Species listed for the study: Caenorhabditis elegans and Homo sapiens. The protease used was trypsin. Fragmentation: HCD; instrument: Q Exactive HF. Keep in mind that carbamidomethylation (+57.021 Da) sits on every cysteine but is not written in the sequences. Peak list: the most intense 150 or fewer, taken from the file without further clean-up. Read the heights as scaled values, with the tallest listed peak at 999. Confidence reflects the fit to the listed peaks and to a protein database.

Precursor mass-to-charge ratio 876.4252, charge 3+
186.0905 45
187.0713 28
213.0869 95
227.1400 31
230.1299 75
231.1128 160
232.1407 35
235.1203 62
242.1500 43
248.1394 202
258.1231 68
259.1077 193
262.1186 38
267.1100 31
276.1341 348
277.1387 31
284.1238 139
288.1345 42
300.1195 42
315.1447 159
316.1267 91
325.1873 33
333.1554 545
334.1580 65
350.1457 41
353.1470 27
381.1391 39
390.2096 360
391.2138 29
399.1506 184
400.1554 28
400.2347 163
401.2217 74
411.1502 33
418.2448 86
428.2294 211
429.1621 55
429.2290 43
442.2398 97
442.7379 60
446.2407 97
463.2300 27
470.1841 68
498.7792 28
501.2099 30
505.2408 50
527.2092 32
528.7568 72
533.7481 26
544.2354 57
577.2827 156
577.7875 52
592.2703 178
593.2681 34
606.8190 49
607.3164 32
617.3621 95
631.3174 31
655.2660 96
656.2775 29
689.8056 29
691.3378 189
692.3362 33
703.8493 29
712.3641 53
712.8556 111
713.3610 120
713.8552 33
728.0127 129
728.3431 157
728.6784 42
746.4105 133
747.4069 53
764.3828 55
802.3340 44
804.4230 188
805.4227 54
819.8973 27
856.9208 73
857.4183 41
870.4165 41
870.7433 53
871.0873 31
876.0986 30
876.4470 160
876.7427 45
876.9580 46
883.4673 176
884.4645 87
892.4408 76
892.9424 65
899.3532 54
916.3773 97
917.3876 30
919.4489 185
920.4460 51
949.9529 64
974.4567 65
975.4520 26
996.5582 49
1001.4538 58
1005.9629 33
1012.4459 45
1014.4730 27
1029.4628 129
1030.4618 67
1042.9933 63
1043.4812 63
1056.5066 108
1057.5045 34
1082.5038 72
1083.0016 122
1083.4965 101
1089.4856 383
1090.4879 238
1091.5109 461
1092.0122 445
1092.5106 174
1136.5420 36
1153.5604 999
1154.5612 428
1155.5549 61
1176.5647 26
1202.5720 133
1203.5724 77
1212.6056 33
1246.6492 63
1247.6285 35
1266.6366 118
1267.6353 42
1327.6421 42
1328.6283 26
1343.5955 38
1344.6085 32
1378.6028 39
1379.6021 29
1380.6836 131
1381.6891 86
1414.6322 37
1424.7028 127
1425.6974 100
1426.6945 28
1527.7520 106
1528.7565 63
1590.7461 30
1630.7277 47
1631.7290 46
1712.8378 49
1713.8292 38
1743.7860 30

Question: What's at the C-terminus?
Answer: It is arginine (R).

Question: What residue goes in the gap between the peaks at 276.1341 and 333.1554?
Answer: Spacing 57.0213 -> glycine (G), residue mass 57.0215.

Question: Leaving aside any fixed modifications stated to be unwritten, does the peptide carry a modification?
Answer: No, none.

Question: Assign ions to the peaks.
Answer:
232.14 y2 +GR
390.21 y4 +SA
505.24 y5 +D
592.27 y6 +S
691.34 y7 +V
804.42 y8 +I
919.45 y9 +D
1056.51 y10 +H
528.76 y10^2
1153.56 y11 +P
577.28 y11^2
1266.64 y12 +L
1380.68 y13 +N
1527.75 y14 +F
764.38 y14^2
1712.84 y16 +GQ
856.92 y16^2
892.44 y17^2 +A
949.95 y18^2 +D
1014.47 y19^2 +E
1042.99 y20^2 +G
1091.51 y21^2 +P
1176.56 y23^2 +GL
276.13 b2 +QF
333.16 b3 +G
446.24 b4 +L
1136.54 y11-17
819.90 y15-17^2
1005.96 y19-17^2
1083.00 y21-17^2
258.12 b2-18
259.11 b2-17
315.14 b3-18
316.13 b3-17
428.23 b4-18
1343.60 b13-18
248.14 a2
418.24 a4
870.42 precursor-18^3
187.07 internal-GE
235.12 internal-PH
262.12 internal-FN
284.12 internal-PGE
325.19 internal-NLP
350.15 internal-PHD
399.15 internal-PGED
463.23 internal-LPHD
527.21 internal-PGEDAG
277.14 b2 isotope
334.16 b3 isotope
391.21 y4 isotope
400.16 internal-PGED isotope
429.23 b4-18 isotope
577.79 y11^2 isotope
593.27 y6 isotope
692.34 y7 isotope
805.42 y8 isotope
857.42 y16^2 isotope
870.74 precursor-18^3 isotope
892.94 y17^2 isotope
920.45 y9 isotope
1057.50 y10 isotope
1083.50 y21-17^2 isotope
1092.01 y21^2 isotope
1092.51 y21^2 2nd isotope
1154.56 y11 isotope
1155.55 y11 2nd isotope
1267.64 y12 isotope
1344.61 b13-18 isotope
1381.69 y13 isotope
1528.76 y14 isotope
1713.83 y16 isotope

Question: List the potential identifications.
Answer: QFGLPGEDAGQFNLPHDIVSDSAGR (prob. 0.99)

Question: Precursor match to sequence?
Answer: Since the calculated m/z is 876.4210, the error works out to +4.8 ppm.

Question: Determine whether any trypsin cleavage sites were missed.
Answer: Zero.